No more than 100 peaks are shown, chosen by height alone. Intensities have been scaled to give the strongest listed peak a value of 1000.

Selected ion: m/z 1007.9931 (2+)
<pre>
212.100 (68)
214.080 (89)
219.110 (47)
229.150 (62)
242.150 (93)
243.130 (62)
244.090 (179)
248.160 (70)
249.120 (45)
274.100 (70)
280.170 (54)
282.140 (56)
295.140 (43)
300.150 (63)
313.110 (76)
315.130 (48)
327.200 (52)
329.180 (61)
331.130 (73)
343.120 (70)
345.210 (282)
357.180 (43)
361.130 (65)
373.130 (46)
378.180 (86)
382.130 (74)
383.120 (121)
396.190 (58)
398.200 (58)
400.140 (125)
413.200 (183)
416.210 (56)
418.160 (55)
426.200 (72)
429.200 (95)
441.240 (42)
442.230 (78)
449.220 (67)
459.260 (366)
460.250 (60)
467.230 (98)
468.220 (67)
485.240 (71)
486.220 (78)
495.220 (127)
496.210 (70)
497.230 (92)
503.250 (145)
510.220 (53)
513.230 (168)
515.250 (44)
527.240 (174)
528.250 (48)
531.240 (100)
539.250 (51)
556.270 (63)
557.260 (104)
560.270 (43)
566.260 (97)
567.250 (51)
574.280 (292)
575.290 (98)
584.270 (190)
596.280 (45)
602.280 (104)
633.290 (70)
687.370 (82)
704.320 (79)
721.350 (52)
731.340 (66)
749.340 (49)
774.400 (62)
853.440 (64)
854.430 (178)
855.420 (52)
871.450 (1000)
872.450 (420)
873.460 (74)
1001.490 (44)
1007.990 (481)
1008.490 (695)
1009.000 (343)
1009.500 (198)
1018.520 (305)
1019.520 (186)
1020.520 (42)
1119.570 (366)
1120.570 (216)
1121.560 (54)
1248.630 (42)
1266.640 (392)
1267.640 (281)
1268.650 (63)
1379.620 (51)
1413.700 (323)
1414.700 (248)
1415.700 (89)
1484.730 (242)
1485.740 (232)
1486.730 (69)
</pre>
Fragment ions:
y2 248.160
y3 345.210
y4 459.260
y5 574.280
y6 687.370
y7 774.400
y8 871.450
y9 1018.520
y10 1119.570
y11 1266.640
y12 1413.700
y13 1484.730
b4 361.130
b5 418.160
b6 531.240
b7 602.280
b8 749.340
y3-H2O 327.200
y4-H2O 441.240
y4-NH3 442.230
y5-H2O 556.270
y5-NH3 557.260
y8-H2O 853.440
y8-NH3 854.430
y9-NH3 1001.490
y11-H2O 1248.630
b3-H2O 214.080
b4-H2O 343.120
b5-H2O 400.140
b6-H2O 513.230
b7-H2O 584.270
b8-H2O 731.340
a8 721.350
precursor++ 1007.990
internal GLA 242.150
internal GEG 244.090
internal FFT-H2O 378.180
internal FFT 396.190
internal PSID 413.200
internal AFFT 467.230
y8 M+1 872.450
y8 M+2 873.460
precursor++ M+1 1008.490
precursor++ M+2 1009.000
precursor++ M+3 1009.500
y9 M+1 1019.520
y9 M+2 1020.520
y10 M+1 1120.570
y11 M+1 1267.640
y11 M+2 1268.650
y12 M+1 1414.700
y12 M+2 1415.700
y13 M+1 1485.740
Possible sequences: {"SSGEGLAFFTFPSIDNPTK": "99%"}
Mods: none
Molecular formula: C92H135N21O30
Error: +1.6 ppm
Explained intensity: 75%
Bond coverage: 14 of 18
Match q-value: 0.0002
Protein: Heme oxygenase 1 (Hmox1, P06762)
Residues: 159-177
Species: Rattus norvegicus
Termini: one end was not made by the enzyme
Stretches of unproven order: S1-E4, T18-K19

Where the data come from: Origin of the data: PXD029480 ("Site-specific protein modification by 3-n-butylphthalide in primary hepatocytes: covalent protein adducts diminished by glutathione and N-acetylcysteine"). Species sampled: Rattus norvegicus. Proteins were proteolysed with trypsin. The spectra were recorded on Q Exactive HF-X.